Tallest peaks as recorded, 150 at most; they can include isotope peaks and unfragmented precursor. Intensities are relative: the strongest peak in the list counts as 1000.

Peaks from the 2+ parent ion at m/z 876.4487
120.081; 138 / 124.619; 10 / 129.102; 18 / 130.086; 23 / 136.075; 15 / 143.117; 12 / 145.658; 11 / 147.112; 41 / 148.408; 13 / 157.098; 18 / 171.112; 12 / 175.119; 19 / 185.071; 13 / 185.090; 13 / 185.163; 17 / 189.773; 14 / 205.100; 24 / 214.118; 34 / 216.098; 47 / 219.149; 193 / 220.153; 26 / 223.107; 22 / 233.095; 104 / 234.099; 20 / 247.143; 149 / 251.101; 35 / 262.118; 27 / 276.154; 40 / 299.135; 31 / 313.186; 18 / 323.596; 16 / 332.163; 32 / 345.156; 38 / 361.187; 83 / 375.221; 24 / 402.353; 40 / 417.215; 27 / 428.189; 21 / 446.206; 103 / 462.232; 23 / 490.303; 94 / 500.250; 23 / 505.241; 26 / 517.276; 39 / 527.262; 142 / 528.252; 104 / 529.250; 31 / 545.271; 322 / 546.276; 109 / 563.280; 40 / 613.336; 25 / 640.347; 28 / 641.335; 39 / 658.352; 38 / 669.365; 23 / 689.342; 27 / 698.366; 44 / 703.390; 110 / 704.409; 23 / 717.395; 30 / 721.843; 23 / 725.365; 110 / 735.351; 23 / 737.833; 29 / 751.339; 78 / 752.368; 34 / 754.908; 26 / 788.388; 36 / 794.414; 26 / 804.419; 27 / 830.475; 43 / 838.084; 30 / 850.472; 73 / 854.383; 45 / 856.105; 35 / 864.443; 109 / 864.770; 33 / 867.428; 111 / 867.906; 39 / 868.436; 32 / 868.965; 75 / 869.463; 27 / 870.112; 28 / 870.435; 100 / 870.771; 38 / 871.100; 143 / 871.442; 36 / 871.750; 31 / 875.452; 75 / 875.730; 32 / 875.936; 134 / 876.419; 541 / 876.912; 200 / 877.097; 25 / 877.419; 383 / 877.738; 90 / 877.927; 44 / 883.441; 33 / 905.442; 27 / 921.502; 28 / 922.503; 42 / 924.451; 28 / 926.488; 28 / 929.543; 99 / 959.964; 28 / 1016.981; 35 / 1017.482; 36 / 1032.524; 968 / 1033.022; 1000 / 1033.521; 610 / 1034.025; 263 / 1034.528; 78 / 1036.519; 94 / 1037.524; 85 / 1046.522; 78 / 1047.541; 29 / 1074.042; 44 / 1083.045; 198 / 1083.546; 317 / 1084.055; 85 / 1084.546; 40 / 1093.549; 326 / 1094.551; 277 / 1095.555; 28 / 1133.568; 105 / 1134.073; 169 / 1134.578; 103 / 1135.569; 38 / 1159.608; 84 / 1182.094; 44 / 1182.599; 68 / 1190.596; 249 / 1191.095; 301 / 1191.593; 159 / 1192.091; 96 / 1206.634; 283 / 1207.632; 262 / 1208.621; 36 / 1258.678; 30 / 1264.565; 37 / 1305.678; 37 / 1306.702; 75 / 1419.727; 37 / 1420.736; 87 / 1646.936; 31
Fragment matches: 147.11 y1 +K; 276.15 y2 +E; 375.22 y3 +V; 703.39 y7; 850.47 y8 +F; 921.50 y9 +A; 1036.52 y10 +D; 1093.55 y11 +G; 1206.63 y12 +L; 233.10 b2 +TM; 332.16 b3 +V; 446.21 b4 +N; 545.27 b5 +V; 658.35 b6 +L; 129.10 y1-18; 130.09 y1-17; 527.26 b5-18; 528.25 b5-17; 640.35 b6-18; 641.34 b6-17; 883.44 b9-18; 205.10 a2; 517.28 a5; 216.10 int. GTG; 313.19 int. VNV; 345.16 int. MVN; 120.08 imm. F; 234.10 b2 13C; 546.28 b5 13C; 922.50 y9 13C; 1037.52 y10 13C; 1094.55 y11 13C; 1095.56 y11 13C2; 1207.63 y12 13C
Top hit: TMVNVLGDAFGTGIVEK selected as M+1, probability 90%
Mods: none; Elemental formula: C77H127N19O25S; Theoretical neutral mass: 1749.8971 Da; Matched intensity: 24%; Protein match: Excitatory amino acid transporter 3 (SLC1A1, P43005); Location: 448-464; Organism: Homo sapiens; Order taken from the database: T1-M2, G11-I14

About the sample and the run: The biological source of the sample is Homo sapiens. Digestion enzyme: trypsin. Frag. method: HCD.